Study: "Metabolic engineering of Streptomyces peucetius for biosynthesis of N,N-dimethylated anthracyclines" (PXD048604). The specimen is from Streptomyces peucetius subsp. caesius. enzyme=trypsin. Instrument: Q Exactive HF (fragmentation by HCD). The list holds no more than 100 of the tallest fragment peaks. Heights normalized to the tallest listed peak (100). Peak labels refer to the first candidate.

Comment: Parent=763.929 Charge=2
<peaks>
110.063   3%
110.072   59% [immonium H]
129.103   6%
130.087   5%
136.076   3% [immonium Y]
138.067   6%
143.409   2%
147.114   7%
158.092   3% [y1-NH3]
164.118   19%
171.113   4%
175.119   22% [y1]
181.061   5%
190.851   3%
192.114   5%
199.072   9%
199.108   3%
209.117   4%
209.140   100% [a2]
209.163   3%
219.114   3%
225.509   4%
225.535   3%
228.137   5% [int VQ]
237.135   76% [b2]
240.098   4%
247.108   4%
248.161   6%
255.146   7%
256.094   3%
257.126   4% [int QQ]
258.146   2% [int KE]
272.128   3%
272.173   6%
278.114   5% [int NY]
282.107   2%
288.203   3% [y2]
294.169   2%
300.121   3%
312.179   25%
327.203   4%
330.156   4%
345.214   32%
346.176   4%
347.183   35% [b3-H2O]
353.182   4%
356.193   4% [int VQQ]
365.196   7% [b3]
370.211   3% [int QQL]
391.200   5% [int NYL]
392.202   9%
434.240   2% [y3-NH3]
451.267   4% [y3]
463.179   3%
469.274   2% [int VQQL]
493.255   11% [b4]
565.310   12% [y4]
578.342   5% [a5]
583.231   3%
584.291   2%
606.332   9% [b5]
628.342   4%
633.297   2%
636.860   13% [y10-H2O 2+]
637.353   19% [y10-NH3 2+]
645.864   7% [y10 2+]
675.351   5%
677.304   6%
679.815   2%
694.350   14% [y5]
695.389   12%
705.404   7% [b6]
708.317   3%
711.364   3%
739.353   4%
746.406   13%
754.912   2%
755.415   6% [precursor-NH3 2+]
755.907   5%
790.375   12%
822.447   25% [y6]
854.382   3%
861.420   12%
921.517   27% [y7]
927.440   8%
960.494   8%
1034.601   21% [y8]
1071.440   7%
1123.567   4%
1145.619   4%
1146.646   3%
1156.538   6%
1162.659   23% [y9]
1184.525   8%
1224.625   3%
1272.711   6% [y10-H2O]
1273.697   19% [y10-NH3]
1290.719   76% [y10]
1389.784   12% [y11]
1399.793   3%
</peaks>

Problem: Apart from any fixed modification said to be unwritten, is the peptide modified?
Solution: Modifications to report: none.

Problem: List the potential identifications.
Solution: HVQQLVKENYLR
Confidence: very high
Runners-up: nothing close

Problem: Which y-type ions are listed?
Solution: y1, y2, y3, y4, y5, y6, y7, y8, y9, y10 and y11.